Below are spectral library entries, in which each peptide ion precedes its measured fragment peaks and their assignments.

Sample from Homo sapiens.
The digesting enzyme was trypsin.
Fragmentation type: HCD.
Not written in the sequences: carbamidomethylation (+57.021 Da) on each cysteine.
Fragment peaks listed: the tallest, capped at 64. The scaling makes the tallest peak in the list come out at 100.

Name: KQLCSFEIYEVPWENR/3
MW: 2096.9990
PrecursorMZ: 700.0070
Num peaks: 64
102.055 17 imm. E
120.081 36 b(2)-H2O^2
129.102 14
133.043 19 imm. C(cam)
136.076 100 imm. Y
175.119 20 y(1)
197.128 7 VP internal
249.159 7
265.118 10 YE-CO internal
267.149 11
277.158 6
288.205 6
289.163 21 y(2)
293.113 30 YE internal
351.172 52 y(5)^2
392.179 7 YEV internal
395.215 12
400.711 7 y(6)^2
401.286 8
406.196 5 EIY internal
413.180 5 PWE internal
414.215 19
418.203 8 y(3)
426.716 5
447.709 5
516.316 22
604.283 21 y(4)
625.304 6
629.396 34
683.325 10 y(5)-H2O
684.312 26 y(5)-NH3
685.306 6
710.394 7
719.275 6
738.385 13
754.103 6
765.375 7
789.428 100
800.402 23 y(6)
830.412 7
852.441 12
876.403 5 b(7)-NH3
892.814 7
893.420 47 b(7)
902.499 14
929.443 29 y(7)
931.446 8
939.475 8
989.554 13
1006.503 49 b(8)
1007.505 55 b(8)+i
1046.559 8
1092.515 24 y(8)
1111.519 9
1161.581 7
1169.546 10 b(9)
1170.564 17
1180.544 16
1198.547 16
1248.631 7
1281.600 5 b(10)-NH3
1298.609 18 b(10)
1299.609 34
1398.641 5
Confidence: confident